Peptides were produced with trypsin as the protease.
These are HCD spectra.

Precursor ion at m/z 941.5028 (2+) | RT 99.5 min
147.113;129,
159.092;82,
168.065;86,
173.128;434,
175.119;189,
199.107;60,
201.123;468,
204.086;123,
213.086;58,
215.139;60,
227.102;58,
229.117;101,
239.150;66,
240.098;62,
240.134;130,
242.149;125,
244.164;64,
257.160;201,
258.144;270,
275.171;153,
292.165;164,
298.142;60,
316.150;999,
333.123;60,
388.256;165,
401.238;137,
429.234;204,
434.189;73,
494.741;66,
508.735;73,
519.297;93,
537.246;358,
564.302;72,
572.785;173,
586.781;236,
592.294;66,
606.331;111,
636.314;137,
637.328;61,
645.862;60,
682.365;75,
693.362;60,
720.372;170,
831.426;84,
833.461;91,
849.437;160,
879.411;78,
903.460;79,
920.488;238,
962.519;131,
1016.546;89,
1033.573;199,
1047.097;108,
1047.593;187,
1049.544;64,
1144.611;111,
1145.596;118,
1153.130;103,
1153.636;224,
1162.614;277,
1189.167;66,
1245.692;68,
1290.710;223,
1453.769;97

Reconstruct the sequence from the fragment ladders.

The precursor at m/z 941.5028, charge 2+, has a neutral mass of 1880.991 Da.

y series, C-terminal residue first, counted from water plus a proton (19.018):
y1 147.113: +128.095 = K
y2 275.171: +128.058 = Q
y3 388.256: +113.085 = L/I
y4 519.297: +131.041 = M
y5 606.331: +87.034 = S
y6 720.372: +114.041 = N
y7 833.461: +113.089 = L/I
y8 920.488: +87.027 = S
y9 1033.573: +113.085 = L/I
y11 1290.710: +257.137 = maybe E + K, or R + T; order not shown
y12 1453.769: +163.059 = Y
MH+ minus the last y ion: 428.23 = a gap that this step does not resolve

The b series goes from the N-terminus, and its starting value is a proton (1.007):
b2 201.123: +200.116 = maybe L/I + S, or T + V; order not shown
b3 316.150: +115.027 = D
b4 429.234: +113.084 = L/I
b5 592.294: +163.060 = Y
b7 849.437: +257.143 = maybe E + K, or R + T; order not shown
b8 962.519: +113.082 = L/I
b9 1049.544: +87.025 = S

That gives <gap 200.116>DLY<gap 257.143>LSLNSMLQK; these steps do not settle the rest. L stands for leucine or isoleucine, which have the same mass.

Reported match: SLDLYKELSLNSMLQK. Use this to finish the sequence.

- SL: calculated 200.116, observed 200.116
- KE: calculated 257.138, observed 257.143
The peptide's calculated mass is 1880.992 Da.

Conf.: 0.99
Peak assignments: y(1) (147.113), y(2) (275.171), y(3) (388.256), y(4) (519.297), y(5) (606.331), y(6) (720.372), y(7) (833.461), y(8) (920.488), y(9) (1033.573), y(11) (1290.710), y(11)++ (645.862), y(12) (1453.769), b(2) (201.123), b(3) (316.150), b(4) (429.234), b(5) (592.294), b(7) (849.437), b(8) (962.519), b(9) (1049.544), b(12)++ (682.365), y(2)-H2O (257.160), y(2)-NH3 (258.144), y(8)-NH3 (903.460), y(9)-NH3 (1016.546), b(3)-H2O (298.142), b(7)-H2O (831.426), b(10)-H2O (1144.611), b(10)-NH3 (1145.596), a(2) (173.128), a(4) (401.238), a(5) (564.302), LD internal (229.117), LQ internal (242.149), YK internal (292.165), NSM internal (333.123)